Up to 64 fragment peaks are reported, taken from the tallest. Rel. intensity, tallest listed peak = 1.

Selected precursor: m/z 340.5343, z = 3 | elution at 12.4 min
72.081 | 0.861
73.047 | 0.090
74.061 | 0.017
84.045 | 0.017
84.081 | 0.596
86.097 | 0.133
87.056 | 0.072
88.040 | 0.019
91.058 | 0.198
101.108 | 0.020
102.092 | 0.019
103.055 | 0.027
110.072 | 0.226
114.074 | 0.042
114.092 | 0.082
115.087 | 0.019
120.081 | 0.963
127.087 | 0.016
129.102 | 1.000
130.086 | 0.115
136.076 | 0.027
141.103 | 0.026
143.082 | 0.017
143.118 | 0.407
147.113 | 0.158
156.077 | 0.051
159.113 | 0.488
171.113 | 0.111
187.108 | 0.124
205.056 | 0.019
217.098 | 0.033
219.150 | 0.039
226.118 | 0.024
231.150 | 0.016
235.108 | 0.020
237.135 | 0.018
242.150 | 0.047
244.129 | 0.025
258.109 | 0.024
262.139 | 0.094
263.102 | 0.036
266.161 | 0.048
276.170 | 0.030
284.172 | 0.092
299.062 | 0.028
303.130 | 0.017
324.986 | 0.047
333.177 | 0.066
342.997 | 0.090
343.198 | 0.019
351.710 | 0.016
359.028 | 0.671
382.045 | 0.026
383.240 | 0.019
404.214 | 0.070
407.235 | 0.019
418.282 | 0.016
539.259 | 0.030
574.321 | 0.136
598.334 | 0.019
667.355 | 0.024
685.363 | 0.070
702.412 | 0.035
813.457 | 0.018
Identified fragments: [(147.113, "y1 +K"), (74.061, "y1^2"), (262.139, "y2 +D"), (333.177, "y3 +A"), (404.214, "y4 +A"), (574.321, "y6 +GI"), (702.412, "y7 +K"), (351.710, "y7^2"), (171.113, "b2 +AV"), (129.102, "y1-H2O"), (130.086, "y1-NH3"), (244.129, "y2-H2O"), (343.198, "y7-NH3^2"), (143.118, "a2"), (115.087, "AA-CO internal"), (143.082, "AA internal"), (242.150, "GIA internal"), (258.109, "AAD internal"), (276.170, "FK internal"), (72.081, "V immonium"), (84.081, "K-NH3 immonium"), (86.097, "L/I immonium"), (88.040, "D immonium"), (101.108, "K immonium"), (120.081, "F immonium")]
Peptide call: AVFKGIAADK (99%)
Chemical formula: C47H78N12O13
Precursor mass error: -0.1 ppm
Bonds covered: 7 of 9
Source protein: Synergin gamma (SYNRG, Q9UMZ2)
Protein positions: 515-524
Measured neutral mass: 1018.581 Da
Order taken from the database: A1-V2, G5-I6

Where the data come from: The specimen is from Homo sapiens. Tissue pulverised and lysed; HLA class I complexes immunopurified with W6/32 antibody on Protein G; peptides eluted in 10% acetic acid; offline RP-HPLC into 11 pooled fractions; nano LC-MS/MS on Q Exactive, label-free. Recorded for this sample: material: kidney tumour tissue; clinical group: renal cell carcinoma; extract: HLA class I immunopeptides (W6/32 immunoprecipitation); fraction: 1. Measurement was carried out with no protease digestion. Mass spectrometer used: Q Exactive HF.